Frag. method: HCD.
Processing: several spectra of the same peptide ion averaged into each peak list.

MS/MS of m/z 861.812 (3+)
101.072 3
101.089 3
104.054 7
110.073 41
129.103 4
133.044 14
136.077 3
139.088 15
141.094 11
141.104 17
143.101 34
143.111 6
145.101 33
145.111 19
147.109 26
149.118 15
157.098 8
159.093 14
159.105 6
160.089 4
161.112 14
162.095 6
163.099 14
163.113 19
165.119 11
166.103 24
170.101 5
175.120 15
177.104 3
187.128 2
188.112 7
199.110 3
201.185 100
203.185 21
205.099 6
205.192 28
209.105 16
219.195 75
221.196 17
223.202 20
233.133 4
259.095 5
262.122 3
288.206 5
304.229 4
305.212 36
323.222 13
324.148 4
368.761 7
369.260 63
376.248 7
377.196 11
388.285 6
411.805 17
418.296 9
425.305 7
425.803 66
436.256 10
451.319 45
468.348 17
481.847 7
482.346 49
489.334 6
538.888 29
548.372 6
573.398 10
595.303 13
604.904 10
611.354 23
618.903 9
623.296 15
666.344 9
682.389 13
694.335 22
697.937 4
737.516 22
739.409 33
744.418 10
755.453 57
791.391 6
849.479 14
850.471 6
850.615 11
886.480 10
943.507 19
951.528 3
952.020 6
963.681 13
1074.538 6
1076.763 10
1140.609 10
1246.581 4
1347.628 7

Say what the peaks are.
  451.319 y1
  611.354 y2
  682.389 y3
  739.409 y4
  886.480 y5
  943.507 y6
  1074.538 y7
  1246.581 y9
  1347.628 y10
  737.516 b1
  369.260 b1++
  425.803 b2++
  963.681 b3
  482.346 b3++
  1076.763 b4
  538.888 b4++
  618.903 b5++
  697.937 b7++
  755.453 b8++
  849.479 b10++
  951.528 b12++
  262.122 GFG internal
  104.054 imm(M)
  133.044 imm(C(cam))
  305.212 intact tag
  952.020 b12++ isotope

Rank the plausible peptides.
[iTRAQ8plex]-K[iTRAQ8plex]IILC[Carbamidomethyl]TGDMGFGAC[Carbamidomethyl]K[iTRAQ8plex]
Estimated probability: 99%

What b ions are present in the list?
b1, b2, b3, b4, b5, b7, b8, b10 and b12.

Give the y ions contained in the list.
y1, y2, y3, y4, y5, y6, y7, y9 and y10.

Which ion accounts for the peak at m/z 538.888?
m/z 538.888 is assigned as b4++, that is, the first 4 residues (KIIL), charge 2+.

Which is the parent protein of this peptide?
Serine--tRNA ligase (serS, P0A8L1), residues 325 to 339.